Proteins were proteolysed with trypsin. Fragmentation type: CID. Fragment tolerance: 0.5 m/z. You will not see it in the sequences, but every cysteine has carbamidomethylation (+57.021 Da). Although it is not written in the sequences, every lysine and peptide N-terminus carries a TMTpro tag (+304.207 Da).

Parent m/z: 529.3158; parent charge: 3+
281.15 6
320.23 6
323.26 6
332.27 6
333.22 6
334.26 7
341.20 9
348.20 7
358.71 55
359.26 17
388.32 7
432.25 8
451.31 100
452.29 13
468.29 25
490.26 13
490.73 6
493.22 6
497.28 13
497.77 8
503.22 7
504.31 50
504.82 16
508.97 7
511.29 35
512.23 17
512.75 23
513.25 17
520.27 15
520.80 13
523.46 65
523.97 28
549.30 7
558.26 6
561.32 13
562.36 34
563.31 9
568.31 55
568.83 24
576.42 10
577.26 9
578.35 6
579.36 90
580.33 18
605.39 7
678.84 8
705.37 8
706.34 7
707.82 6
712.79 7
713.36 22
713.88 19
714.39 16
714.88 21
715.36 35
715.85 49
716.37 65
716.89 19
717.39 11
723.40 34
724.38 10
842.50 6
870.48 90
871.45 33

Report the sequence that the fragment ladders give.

Converting the precursor at m/z 529.3158 (3+) to neutral mass gives 1584.926 Da.

y series from the C-terminal end, starting value H2O + H+ (19.018):
y1 451.31: +432.29 = K(+304.21)
y2 579.36: +128.05 = Q
y3 716.37: +137.01 = H
Intact peptide (MH+) less the final y ion: 869.56 = residues left unassigned

In the b series, reading runs from the N-terminus and begins at a proton (1.007):
b 576.42: +575.41 = tentatively D + R, after taking off the terminal +304.21, order unknown
b 723.40: +146.98 = F
b 870.48: +147.08 = F
MH+ less water exceeds the last b ion by 697.44, corresponding to residues left unassigned

What the steps support is [575.41 Da]FFHQK; they leave the rest open.

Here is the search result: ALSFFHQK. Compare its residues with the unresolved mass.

[+304.2071]-ALS weighs 575.360, for the gap of 575.41.
Peptide mass: 1584.927 Da (calculated).

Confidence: 99%
Assignments: 451.31 y1, 579.36 y2, 716.37 y3, 358.71 y3 2+, 432.25 y4 2+, 549.30 y6 2+, 576.42 b3, 723.40 b4, 870.48 b5, 504.31 b6 2+, 568.31 b7 2+, 561.32 y2-H2O, 562.36 y2-NH3, 558.26 b3-H2O, 705.37 b4-H2O, 348.20 a1, 523.46 precursor-H2O 3+, 452.29 y1 M+1, 563.31 y2-NH3 M+1, 580.33 y2 M+1, 724.38 b4 M+1, 871.45 b5 M+1